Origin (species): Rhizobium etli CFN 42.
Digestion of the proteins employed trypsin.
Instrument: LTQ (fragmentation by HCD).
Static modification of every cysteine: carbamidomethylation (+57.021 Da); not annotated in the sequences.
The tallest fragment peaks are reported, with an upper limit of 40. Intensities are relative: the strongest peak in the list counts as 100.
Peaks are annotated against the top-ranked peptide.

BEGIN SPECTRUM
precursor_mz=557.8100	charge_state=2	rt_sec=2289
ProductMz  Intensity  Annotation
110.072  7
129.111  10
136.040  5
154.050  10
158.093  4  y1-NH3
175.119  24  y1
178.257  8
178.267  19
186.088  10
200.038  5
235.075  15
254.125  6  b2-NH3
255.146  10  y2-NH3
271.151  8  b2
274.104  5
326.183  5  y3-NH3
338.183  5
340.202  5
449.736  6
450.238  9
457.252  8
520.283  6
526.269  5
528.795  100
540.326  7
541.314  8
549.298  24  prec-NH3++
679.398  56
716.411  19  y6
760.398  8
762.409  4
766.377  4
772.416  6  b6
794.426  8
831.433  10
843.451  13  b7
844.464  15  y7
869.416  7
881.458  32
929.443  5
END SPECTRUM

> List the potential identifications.
NRQPLYAPR
Est. probability: 0.99

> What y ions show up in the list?
y1, y6 and y7.

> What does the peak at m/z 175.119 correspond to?
Peak m/z 175.119 -> y1: the last residue (R), charge 1+.

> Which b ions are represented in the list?
b2, b6 and b7.

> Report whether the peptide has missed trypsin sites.
1 altogether: after R2.